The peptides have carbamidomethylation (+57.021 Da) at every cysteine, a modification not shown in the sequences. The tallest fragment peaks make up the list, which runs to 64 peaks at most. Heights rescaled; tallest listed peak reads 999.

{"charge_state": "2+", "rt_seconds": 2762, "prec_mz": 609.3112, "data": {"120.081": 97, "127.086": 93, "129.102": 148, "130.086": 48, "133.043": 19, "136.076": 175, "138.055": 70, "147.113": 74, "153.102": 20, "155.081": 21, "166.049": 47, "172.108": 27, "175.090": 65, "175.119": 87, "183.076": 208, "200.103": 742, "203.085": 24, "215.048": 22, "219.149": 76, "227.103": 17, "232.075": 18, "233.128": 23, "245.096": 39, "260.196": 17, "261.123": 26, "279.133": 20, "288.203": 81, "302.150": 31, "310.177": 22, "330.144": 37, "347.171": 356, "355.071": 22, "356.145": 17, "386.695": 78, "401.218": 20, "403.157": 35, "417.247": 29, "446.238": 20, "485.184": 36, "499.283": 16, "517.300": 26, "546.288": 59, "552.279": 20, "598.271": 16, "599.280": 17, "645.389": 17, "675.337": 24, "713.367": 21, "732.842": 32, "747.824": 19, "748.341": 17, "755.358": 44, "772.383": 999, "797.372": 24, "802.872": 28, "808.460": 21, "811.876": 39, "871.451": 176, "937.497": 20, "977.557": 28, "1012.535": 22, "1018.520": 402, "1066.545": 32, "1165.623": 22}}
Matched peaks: 175.12 y1 +R, 288.20 y2 +I, 417.25 y3 +E, 546.29 y4 +E, 675.34 y5 +E, 772.38 y6 +P, 386.70 y6 2+, 871.45 y7 +V, 1018.52 y8 +F, 200.10 b2 +AQ, 347.17 b3 +F, 446.24 b4 +V, 755.36 y6-NH3, 183.08 b2-NH3, 330.14 b3-NH3, 172.11 a2, 227.10 int(PE), 356.15 int(PEE), 485.18 int(PEEE), 598.27 int(PEEEI), 120.08 F immonium
Peptide: AQFVPEEEIR (99%)
Modified residues: none | Formula: C54H84N14O18 | Precursor mass error: -0.8 ppm | Intensity explained: 69% | From protein: Complement C4B (Chido/Rodgers blood group) (LOC127366977, A0A8C4ES51) | Location: 1089-1098 | Protein's organism: Dicentrarchus labrax | Residues the ladder does not order: A1-Q2

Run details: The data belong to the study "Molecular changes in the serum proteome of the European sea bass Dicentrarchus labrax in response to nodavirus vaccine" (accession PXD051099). Sample origin: Dicentrarchus labrax. Experimental condition: material: blood serum. Peptides were produced with trypsin as the protease. The peptides were measured on Orbitrap Exploris 480.